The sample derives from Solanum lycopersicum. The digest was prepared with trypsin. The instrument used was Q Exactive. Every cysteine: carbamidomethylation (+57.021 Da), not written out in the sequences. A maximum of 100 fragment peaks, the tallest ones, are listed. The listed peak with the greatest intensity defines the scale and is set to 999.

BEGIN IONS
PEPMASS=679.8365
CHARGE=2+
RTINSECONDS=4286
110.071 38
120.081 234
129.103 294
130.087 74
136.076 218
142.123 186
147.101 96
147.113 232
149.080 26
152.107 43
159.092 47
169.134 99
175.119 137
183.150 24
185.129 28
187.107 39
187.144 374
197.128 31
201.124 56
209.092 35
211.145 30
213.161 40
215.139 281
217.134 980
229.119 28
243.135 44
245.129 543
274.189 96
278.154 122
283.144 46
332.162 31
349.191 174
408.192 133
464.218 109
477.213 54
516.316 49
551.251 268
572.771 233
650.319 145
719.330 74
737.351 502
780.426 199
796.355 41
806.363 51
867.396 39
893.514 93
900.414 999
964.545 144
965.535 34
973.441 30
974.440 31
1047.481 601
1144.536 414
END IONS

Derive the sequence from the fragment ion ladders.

At charge 2+, a precursor m/z of 679.8365 gives a neutral mass of 1357.658 Da.

y-ion series, C-terminus onward, starting at 19.018 (water plus a proton):
y1 147.113: +128.095 = K
y2 278.154: +131.041 = M
y3 349.191: +71.037 = A
y4 464.218: +115.027 = D
y5 551.251: +87.033 = S
y6 650.319: +99.068 = V
y7 737.351: +87.032 = S
y8 900.414: +163.063 = Y
y9 1047.481: +147.067 = F
y10 1144.536: +97.055 = P
Mass difference, last y ion to MH+: 214.13 = a gap that fits L/I + T (order open)

Together the steps give {214.13}PFYSVSDAMK, with each open stretch written as its mass.

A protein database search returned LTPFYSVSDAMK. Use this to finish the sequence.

LT accounts for the 214.13 gap (calc. 214.132).
Calculated mass 1357.659 Da; observed 1357.658 Da.

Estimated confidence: confident
Annotation: 147.11: y1 | 278.15: y2 | 349.19: y3 | 464.22: y4 | 551.25: y5 | 650.32: y6 | 737.35: y7 | 900.41: y8 | 1047.48: y9 | 1144.54: y10 | 572.77: y10(2+) | 215.14: b2 | 129.10: y1-H2O | 130.09: y1-NH3 | 332.16: y3-NH3 | 197.13: b2-H2O | 187.14: a2 | 187.11: internal SV | 217.13: internal PF-CO | 245.13: internal PF | 408.19: internal PFY | 120.08: imm. F | 136.08: imm. Y